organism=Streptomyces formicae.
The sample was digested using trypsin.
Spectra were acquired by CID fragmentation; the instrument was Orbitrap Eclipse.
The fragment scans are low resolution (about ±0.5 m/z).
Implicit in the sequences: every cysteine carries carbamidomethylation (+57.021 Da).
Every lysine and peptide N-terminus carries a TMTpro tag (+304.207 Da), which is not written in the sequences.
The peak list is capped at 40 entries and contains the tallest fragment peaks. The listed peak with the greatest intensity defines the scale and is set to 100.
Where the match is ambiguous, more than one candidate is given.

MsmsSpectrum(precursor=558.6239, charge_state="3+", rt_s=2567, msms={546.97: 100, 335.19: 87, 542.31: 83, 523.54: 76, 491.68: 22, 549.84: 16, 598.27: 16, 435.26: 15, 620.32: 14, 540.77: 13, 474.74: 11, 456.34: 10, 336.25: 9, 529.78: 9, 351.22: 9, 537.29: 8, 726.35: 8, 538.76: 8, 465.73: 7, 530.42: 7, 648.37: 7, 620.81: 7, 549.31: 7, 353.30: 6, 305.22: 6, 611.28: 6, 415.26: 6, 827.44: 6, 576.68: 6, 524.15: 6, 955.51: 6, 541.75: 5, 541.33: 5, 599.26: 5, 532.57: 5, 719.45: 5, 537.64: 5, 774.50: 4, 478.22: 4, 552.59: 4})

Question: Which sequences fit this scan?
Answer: QGGTAQTQYPYR
Confidence: 0.99

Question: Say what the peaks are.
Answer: {"415.26": "b6-H2O++", "435.26": "y3", "465.73": "b7-H2O++", "474.74": "b7++", "478.22": "y7++", "529.78": "b8-H2O++", "538.76": "b8++", "598.27": "y4", "599.26": "y4 M+1", "611.28": "b9-H2O++", "620.32": "b9++ or a4", "648.37": "b4", "719.45": "b5", "726.35": "y5", "827.44": "y6", "955.51": "y7"}

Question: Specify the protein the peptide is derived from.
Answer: Secreted protein (KY5_7760c, A0A291QMJ3), residues 47 to 58.

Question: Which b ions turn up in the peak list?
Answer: b4, b5, b7 and b8.

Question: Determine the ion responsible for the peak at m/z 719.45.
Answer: m/z 719.45 is b5: the first 5 residues (QGGTA), charge 1+.

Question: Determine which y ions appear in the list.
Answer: y3, y4, y5, y6 and y7.